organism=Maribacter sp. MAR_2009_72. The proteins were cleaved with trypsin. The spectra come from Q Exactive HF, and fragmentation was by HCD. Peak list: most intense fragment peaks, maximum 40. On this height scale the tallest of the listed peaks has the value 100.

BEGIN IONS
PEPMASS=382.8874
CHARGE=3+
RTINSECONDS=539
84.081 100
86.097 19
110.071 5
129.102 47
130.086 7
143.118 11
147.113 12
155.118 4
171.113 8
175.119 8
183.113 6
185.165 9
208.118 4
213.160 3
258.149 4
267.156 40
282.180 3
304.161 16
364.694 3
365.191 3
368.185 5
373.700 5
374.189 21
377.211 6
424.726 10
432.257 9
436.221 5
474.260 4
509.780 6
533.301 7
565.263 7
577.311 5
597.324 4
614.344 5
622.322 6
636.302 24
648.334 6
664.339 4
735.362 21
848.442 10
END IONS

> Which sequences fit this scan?
KAVISDTKER [0.99]

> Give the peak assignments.
- imm(K-NH3), 84.081
- y4++, 267.156
- y6+, 735.362
- imm(L/I), 86.097
- y2+, 304.161
- y7++, 424.726
- y7+, 848.442
- y3+, 432.257
- y1+, 175.119
- y4+, 533.301
- b2-NH3+, 183.113
- y5+, 648.334
- y9++, 509.780
- precursor-NH3+++, 377.211
- y6++, 368.185
- b6+, 614.344
- y8++, 474.260
- y4-H2O++, 258.149
- y3-NH3++, 208.118
- b6-NH3+, 597.324
- b3-NH3+, 282.180

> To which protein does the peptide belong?
C4-type zinc ribbon domain-containing protein (SAMN05192540_0260, A0A1H4JD44, Maribacter dokdonensis), residues 130 to 139.

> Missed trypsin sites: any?
2, C-terminal to K1 and K8.